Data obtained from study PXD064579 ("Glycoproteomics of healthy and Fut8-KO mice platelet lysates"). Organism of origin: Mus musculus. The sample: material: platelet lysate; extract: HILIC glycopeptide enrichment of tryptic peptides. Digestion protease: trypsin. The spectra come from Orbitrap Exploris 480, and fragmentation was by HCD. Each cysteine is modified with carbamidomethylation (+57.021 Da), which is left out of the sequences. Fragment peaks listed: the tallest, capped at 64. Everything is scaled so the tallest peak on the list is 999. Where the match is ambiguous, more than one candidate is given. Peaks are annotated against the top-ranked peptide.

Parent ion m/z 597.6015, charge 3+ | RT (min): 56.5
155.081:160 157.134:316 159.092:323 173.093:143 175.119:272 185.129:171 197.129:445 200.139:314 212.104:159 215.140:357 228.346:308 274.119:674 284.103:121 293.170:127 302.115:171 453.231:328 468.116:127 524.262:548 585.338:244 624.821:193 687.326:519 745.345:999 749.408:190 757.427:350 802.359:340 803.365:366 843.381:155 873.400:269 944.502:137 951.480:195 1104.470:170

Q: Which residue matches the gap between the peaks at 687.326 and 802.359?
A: gap=115.033; residue=aspartate (D); residue mass=115.027

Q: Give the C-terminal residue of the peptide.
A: R (arginine).

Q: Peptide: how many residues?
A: Number of residues: 15.

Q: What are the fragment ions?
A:
y1: 175.12
y3: 453.23
y4: 524.26
y5: 687.33
y6: 802.36
y7: 873.40
y13++: 745.35
b2: 302.12
b10: 1104.47
b2-H2O: 284.10
a2: 274.12
internal TA-H2O: 155.08
internal TA: 173.09
imm(W): 159.09

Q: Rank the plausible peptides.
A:
1. DWNGRTSTADYAMFR (99%)

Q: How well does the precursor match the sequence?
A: The theoretical value, m/z 597.6020, yields a relative error of -0.9 ppm.

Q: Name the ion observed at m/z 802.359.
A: What appears at m/z 802.359 is y6, namely the last 6 residues (DYAMFR), charge 1+.